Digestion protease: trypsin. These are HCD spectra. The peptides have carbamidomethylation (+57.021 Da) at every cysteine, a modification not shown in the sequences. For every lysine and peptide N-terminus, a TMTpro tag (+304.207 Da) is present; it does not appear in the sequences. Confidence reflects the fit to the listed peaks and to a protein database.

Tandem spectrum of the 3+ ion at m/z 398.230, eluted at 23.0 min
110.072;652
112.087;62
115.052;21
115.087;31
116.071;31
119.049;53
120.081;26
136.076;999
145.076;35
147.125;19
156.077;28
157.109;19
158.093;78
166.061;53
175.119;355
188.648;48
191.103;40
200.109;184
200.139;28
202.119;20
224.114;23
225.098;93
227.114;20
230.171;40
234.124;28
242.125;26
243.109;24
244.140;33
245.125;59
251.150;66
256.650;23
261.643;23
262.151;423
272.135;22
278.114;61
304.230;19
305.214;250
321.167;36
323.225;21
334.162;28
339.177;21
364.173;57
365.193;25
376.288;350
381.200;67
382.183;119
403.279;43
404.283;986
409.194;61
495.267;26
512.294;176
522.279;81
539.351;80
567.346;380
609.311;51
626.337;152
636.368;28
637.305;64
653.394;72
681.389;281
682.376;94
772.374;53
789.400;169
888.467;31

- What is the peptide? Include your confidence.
  VYNIHSR [confident]

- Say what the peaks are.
  110.072 is imm H; 112.087 is imm R-NH3; 136.076 is imm Y; 157.109 is y1-H2O; 158.093 is y1-NH3; 175.119 is y1; 191.103 is y3-H2O^2; 200.109 is y3^2; 225.098 is internal HS; 244.140 is y2-H2O; 245.125 is y2-NH3; 251.150 is internal IH; 256.650 is y4^2; 262.151 is y2; 278.114 is internal YN; 305.214 is cleaved tag; 365.193 is internal NIH; 376.288 is a1; 381.200 is y3-H2O; 382.183 is y3-NH3; 404.283 is b1; 495.267 is y4-NH3; 512.294 is y4; 539.351 is a2; 567.346 is b2; 609.311 is y5-NH3; 626.337 is y5; 653.394 is a3; 681.389 is b3; 772.374 is y6-NH3; 789.400 is y6